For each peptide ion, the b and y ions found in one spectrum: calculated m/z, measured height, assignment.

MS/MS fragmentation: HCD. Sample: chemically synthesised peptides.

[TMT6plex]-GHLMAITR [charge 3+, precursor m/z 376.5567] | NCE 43
704.412:1 "y6"
591.328:16 "y5"
537.335:8 "b3"
460.288:29 "y4"
424.251:100 "b2"
389.251:10 "y3"
287.192:75 "b1"
276.167:12 "y2"
269.171:3 "b3 2+"
212.629:11 "b2 2+"
175.119:49 "y1"

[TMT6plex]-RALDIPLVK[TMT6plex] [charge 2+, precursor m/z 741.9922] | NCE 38
1107.709:6 "b8"
1097.713:6 "y8"
1026.676:2 "y7"
1008.640:4 "b7"
913.592:4 "y6"
798.565:47 "y5"
685.419:100 "b4"
588.428:8 "y3"
570.393:8 "b3"
504.824:4 "b7 2+"
475.344:19 "y2"
457.308:4 "b2"
448.282:6 "b6 2+"
386.271:21 "b1"
376.276:51 "y1"
343.213:2 "b4 2+"

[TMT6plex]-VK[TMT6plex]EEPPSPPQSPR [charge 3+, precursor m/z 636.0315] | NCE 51
1091.548:4 "y10"
1041.635:5 "b5"
962.505:58 "y9"
944.582:12 "b4"
865.453:41 "y8"
815.539:17 "b3"
768.400:25 "y7"
686.497:20 "b2"
681.368:66 "y6"
613.363:16 "b7 2+"
584.315:55 "y5"
569.847:3 "b6 2+"
521.321:73 "b5 2+"
472.794:100 "b4 2+"
408.273:70 "b3 2+"
359.204:19 "y3"
343.752:26 "b2 2+"
341.188:18 "y6 2+"
329.239:70 "b1"
292.661:13 "y5 2+"
272.172:50 "y2"
244.135:3 "y4 2+"
175.119:52 "y1"

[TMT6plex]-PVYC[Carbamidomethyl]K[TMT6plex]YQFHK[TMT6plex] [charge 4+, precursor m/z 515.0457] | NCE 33
951.525:2 "y5"
816.442:3 "y8 2+"
788.462:3 "y4"
772.920:34 "b8 2+"
734.910:4 "y7 2+"
699.386:60 "b7 2+"
660.403:34 "y3"
654.895:5 "y6 2+"
635.357:62 "b6 2+"
589.355:11 "b3"
561.302:6 "b9 3+"
553.825:100 "b5 2+"
513.335:63 "y2"
490.276:2 "y7 3+"
476.266:4 "y5 2+"
426.291:25 "b2"
376.276:55 "y1"
330.705:12 "y3 2+"
257.171:40 "y2 2+"

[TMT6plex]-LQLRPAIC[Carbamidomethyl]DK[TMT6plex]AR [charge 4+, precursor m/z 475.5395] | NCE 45
1296.730:3 "b9"
1159.646:8 "y8"
1062.593:5 "y7"
991.556:5 "y6"
878.472:8 "y5"
718.441:4 "y4"
648.868:27 "b9 2+"
603.414:8 "y3"
591.355:5 "b8 2+"
584.397:26 "b3"
580.326:31 "y8 2+"
575.680:3 "b11 3+"
552.001:4 "b10 3+"
531.800:18 "y7 2+"
511.340:9 "b7 2+"
496.281:9 "y6 2+"
471.313:100 "b2"
454.798:31 "b6 2+"
439.739:4 "y5 2+"
419.279:6 "b5 2+"
370.753:21 "b4 2+"
343.254:78 "b1"
302.211:36 "y3 2+"
246.156:10 "y2"
175.119:94 "y1"